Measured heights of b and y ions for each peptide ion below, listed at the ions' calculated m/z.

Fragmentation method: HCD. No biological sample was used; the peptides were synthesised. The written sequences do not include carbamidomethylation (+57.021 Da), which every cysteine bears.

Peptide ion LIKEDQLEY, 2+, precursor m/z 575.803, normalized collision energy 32
182.081 = 100.00 y1
227.175 = 16.49 b2
311.124 = 8.25 y2
355.270 = 3.09 b3
364.203 = 9.28 b6++
420.745 = 2.06 b7++
424.208 = 2.06 y3
484.313 = 10.31 b4
552.266 = 2.06 y4
599.340 = 13.40 b5
727.398 = 68.02 b6
840.483 = 28.86 b7
924.431 = 41.24 y7
969.525 = 11.34 b8
1037.515 = 7.21 y8

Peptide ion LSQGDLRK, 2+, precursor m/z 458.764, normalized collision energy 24
147.113 = 3.00 y1
201.123 = 22.00 b2
303.214 = 2.00 y2
329.182 = 1.00 b3
358.706 = 60.99 y6++
385.711 = 1.00 b7++
386.203 = 3.00 b4
402.222 = 100.00 y7++
416.298 = 23.00 y3
501.230 = 5.00 b5
531.325 = 5.00 y4
588.346 = 56.98 y5
716.405 = 52.00 y6
770.416 = 5.00 b7
803.437 = 35.01 y7

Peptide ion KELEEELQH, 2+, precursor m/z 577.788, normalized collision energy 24
156.077 = 87.99 y1
258.145 = 9.00 b2
284.135 = 8.00 y2
371.229 = 8.00 b3
397.219 = 12.00 y3
500.271 = 6.00 b4
526.262 = 9.00 y4
655.305 = 16.00 y5
758.357 = 13.00 b6
784.347 = 27.00 y6
871.441 = 23.00 b7
897.431 = 56.98 y7
999.499 = 100.00 b8
1026.474 = 60.01 y8

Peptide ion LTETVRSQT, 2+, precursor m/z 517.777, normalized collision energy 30
120.066 = 18.01 y1
215.139 = 37.99 b2
344.182 = 1.00 b3
410.712 = 1.00 y7++
445.229 = 1.00 b4
458.248 = 2.00 b8++
461.235 = 3.00 y8++
491.257 = 16.00 y4
590.326 = 18.01 y5
691.373 = 49.00 y6
700.399 = 4.00 b6
787.431 = 2.00 b7
820.416 = 100.00 y7
915.489 = 6.00 b8
921.464 = 37.99 y8

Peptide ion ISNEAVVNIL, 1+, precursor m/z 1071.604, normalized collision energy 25
245.186 = 2.00 y2
315.166 = 3.00 b3
359.229 = 3.00 y3
444.209 = 11.00 b4
458.297 = 6.00 y4
515.246 = 39.99 b5
557.366 = 4.00 y5
614.314 = 83.98 b6
713.383 = 46.00 b7
827.426 = 62.01 b8
940.510 = 100.00 b9

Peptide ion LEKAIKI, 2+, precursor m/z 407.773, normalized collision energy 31
132.102 = 49.00 y1
243.134 = 47.00 b2
260.197 = 85.99 y2
286.710 = 14.00 y5++
342.226 = 31.01 b6++
351.231 = 26.00 y6++
371.229 = 21.00 b3
373.281 = 22.00 y3
442.266 = 100.00 b4
444.318 = 32.01 y4
555.350 = 34.01 b5
572.413 = 89.01 y5
683.445 = 17.00 b6
701.456 = 87.99 y6

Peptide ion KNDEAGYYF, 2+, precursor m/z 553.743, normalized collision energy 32
166.086 = 100.00 y1
243.145 = 3.85 b2
329.150 = 34.62 y2
358.172 = 7.69 b3
487.215 = 3.85 b4
558.252 = 7.69 b5
615.273 = 28.86 b6
778.337 = 82.71 b7
941.400 = 19.23 b8

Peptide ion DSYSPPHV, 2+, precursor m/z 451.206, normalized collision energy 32
118.086 = 3.00 y1
203.066 = 14.00 b2
225.129 = 4.00 y4++
255.145 = 31.01 y2
350.177 = 7.00 y6++
352.198 = 37.99 y3
366.130 = 2.00 b3
449.251 = 100.00 y4
453.162 = 1.00 b4
536.283 = 46.00 y5
699.346 = 6.00 y6